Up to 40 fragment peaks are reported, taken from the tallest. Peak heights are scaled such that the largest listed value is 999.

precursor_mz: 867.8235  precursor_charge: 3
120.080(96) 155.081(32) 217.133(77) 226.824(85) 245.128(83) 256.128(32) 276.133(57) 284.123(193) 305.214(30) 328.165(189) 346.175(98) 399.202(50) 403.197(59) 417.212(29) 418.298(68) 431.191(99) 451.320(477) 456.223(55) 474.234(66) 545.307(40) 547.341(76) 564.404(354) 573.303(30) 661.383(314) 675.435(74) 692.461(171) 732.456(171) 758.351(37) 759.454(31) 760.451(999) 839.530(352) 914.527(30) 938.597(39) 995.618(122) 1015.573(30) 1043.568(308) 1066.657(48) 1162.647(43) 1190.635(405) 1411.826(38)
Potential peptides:
1) [+304.2071]-LENVPGEFPFTAGVFQLK[+304.2071], 0.99
Mods: a TMTpro tag on the N-terminus and a TMTpro tag on K18
Monoisotopic mass: 2600.4500 Da
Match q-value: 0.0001
Organism: Bdellovibrio bacteriovorus
Stretches of unproven order: P5-G6, P9-T11
Labelled peaks:
120.080(96) [F immonium] 155.081(32) [int PG] 217.133(77) [int FP-CO] 226.824(85) [none] 245.128(83) [int FP] 256.128(32) [none] 276.133(57) [int FQ] 284.123(193) [int PGE] 305.214(30) [cleaved tag] 328.165(189) [int PFT-H2O] 346.175(98) [int PFT] 399.202(50) [none] 403.197(59) [none] 417.212(29) [int PFTA] 418.298(68) [b1] 431.191(99) [int PGEF] 451.320(477) [y1] 456.223(55) [none] 474.234(66) [int PFTAG] 545.307(40) [none] 547.341(76) [b2] 564.404(354) [y2] 573.303(30) [int PFTAGV] 661.383(314) [b3] 675.435(74) [y3-NH3] 692.461(171) [y3] 732.456(171) [a4] 758.351(37) [none] 759.454(31) [none] 760.451(999) [b4] 839.530(352) [y4] 914.527(30) [b6] 938.597(39) [y5] 995.618(122) [y6] 1015.573(30) [a7] 1043.568(308) [b7] 1066.657(48) [y7] 1162.647(43) [a8] 1190.635(405) [b8] 1411.826(38) [y10]

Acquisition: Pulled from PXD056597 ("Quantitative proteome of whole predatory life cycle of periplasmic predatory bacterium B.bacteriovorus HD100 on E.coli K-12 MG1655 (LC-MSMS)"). The sample originates from Bdellovibrio bacteriovorus HD100. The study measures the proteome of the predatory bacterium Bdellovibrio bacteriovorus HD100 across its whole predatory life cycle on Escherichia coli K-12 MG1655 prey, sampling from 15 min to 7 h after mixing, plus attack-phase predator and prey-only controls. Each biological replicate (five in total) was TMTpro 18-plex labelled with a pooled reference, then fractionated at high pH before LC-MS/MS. Sample details: strain: HD100 and K-12 MG1655; material: cell pellet; genotype: wild type; medium: Ca/HEPES buffer. Enzyme used for proteolysis: trypsin. Data acquired on Orbitrap Fusion Lumos.